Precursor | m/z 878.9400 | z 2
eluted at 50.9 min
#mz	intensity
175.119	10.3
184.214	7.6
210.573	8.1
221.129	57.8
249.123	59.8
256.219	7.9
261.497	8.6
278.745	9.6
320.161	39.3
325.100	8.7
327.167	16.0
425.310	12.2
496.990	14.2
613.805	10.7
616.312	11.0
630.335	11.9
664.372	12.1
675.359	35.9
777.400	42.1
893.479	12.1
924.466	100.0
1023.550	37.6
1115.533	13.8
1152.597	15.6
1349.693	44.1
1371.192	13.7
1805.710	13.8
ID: TFASPTQVFFNGANVR picked at isotope +1 - 90%
Monoisotopic mass: 1754.8740 Da
Intensity explained: 72%
Residues the ladder does not order: T1-F2, P5-Q7, N11-V15
Annotation: {"y1": 175.119, "y6": 630.335, "y7": 777.400, "y8": 924.466, "y9": 1023.550, "y12": 1349.693, "y12++": 675.359, "b2": 249.123, "b3": 320.161, "a2": 221.129, "internal-PTQ": 327.167}

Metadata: The biological source of the sample is Homo sapiens. Frag. method: HCD.